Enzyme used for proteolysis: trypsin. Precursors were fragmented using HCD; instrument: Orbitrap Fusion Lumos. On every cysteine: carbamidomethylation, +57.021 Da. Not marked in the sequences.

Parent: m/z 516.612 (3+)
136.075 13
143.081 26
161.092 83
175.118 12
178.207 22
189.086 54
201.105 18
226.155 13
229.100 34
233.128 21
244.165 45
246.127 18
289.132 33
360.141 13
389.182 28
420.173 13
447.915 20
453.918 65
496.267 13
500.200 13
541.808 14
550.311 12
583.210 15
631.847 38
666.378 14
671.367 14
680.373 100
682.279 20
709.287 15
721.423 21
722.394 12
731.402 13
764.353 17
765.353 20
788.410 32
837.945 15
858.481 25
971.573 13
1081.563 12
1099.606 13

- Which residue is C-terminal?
  The residue is lysine (K).

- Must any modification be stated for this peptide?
  None to report.

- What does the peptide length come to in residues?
  Residue count: 13.

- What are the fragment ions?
  136.08 [immonium Y], 161.09 [a2], 189.09 [b2], 226.16 [y2-H2O], 244.17 [y2], 389.18 [internal PYQ], 453.92 [y11+++], 541.81 [y9-NH3++], 550.31 [y9++], 631.85 [y10++], 671.37 [y11-H2O++], 680.37 [y11++], 721.42 [y6], 858.48 [y7], 971.57 [y8]

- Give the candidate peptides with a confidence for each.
  TSPYQIHFTKTPK, 99%